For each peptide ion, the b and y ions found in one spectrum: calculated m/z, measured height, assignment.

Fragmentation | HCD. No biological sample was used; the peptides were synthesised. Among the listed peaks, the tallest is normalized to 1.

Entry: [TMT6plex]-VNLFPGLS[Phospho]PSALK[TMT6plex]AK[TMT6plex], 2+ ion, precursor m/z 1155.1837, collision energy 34
329.239; 0.16 [b1]
376.276; 0.38 [y1]
443.282; 0.27 [b2]
447.313; 0.09 [y2]
556.366; 0.53 [b3]
586.892; 0.06 [y7²⁺]
703.434; 1.00 [b4]
800.487; 0.04 [b5]
804.571; 0.10 [y3]
857.508; 0.07 [b6]
917.655; 0.10 [y4]
970.592; 0.09 [b7]
988.692; 0.06 [y5]
1172.777; 0.50 [y7]
1606.933; 0.09 [y11]

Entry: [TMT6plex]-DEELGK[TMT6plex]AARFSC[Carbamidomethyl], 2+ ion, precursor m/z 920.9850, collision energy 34
179.048; 0.14 [y1]
266.081; 0.09 [y2]
345.197; 1.00 [b1]
413.149; 0.04 [y3]
474.240; 0.51 [b2]
534.795; 0.04 [y7²⁺]
563.305; 0.12 [y8²⁺]
565.827; 0.15 [b6²⁺]
569.250; 0.15 [y4]
601.345; 0.15 [b7²⁺]
603.282; 0.67 [b3]
619.847; 0.29 [y9²⁺]
636.864; 0.14 [b8²⁺]
640.287; 0.17 [y5]
684.369; 0.20 [y10²⁺]
711.324; 0.18 [y6]
714.914; 0.34 [b9²⁺]
716.366; 0.20 [b4]
748.890; 0.94 [y11²⁺]
773.388; 0.09 [b5]
788.448; 0.07 [b10²⁺]
831.964; 0.23 [b11²⁺]
1068.582; 0.05 [y7]
1125.604; 0.20 [y8]
1130.646; 0.07 [b6]
1201.683; 0.04 [b7]
1238.688; 0.19 [y9]
1272.720; 0.04 [b8]
1367.730; 0.13 [y10]
1496.773; 0.22 [y11]

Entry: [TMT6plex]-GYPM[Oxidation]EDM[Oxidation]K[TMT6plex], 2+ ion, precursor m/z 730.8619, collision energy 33
287.192; 0.30 [b1]
376.276; 0.10 [y1]
450.255; 1.00 [b2]
506.238; 0.10 [y6²⁺]
523.311; 0.40 [y2]
938.413; 0.20 [b6]
1011.469; 0.10 [y6]